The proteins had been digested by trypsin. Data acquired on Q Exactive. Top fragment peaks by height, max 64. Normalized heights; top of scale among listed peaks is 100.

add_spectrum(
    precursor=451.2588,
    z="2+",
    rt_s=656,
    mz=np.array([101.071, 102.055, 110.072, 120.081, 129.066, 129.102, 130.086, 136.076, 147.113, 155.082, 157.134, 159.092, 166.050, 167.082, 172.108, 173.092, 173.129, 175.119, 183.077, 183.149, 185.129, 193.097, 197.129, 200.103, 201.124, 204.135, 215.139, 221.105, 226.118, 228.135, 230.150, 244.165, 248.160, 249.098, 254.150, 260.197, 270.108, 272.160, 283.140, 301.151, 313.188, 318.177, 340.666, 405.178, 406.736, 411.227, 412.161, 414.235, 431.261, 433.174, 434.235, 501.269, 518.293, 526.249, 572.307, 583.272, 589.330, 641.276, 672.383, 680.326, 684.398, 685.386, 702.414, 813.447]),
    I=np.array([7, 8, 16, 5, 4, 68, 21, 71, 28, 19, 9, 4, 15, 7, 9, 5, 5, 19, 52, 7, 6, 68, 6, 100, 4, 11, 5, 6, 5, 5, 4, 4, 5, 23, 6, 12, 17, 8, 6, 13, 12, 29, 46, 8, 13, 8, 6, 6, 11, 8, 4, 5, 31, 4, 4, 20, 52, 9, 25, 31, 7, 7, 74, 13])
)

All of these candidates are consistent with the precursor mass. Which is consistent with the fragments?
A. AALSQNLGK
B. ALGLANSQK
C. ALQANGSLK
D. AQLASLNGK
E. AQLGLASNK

Option D. Count of matched b and y ions: 3 for A, 2 for B, 6 for C, 9 for D and 5 for E.

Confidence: 99%
Peak labels:
147.11  y1+
204.14  y2+
318.18  y3+
431.26  y4+
518.29  y5+
589.33  y6+
702.41  y7+
200.10  b2+
313.19  b3+
129.10  y1-H2O+
130.09  y1-NH3+
301.15  y3-NH3+
414.24  y4-NH3+
501.27  y5-NH3+
572.31  y6-NH3+
684.40  y7-H2O+
685.39  y7-NH3+
813.45  y8-NH3+
406.74  y8-H2O++
183.08  b2-NH3+
172.11  a2+
157.13  internal LA-CO
173.13  internal SL-CO
185.13  internal LA
201.12  internal SL
228.14  internal LN
254.15  internal LAS-H2O
272.16  internal LAS
101.07  immonium Q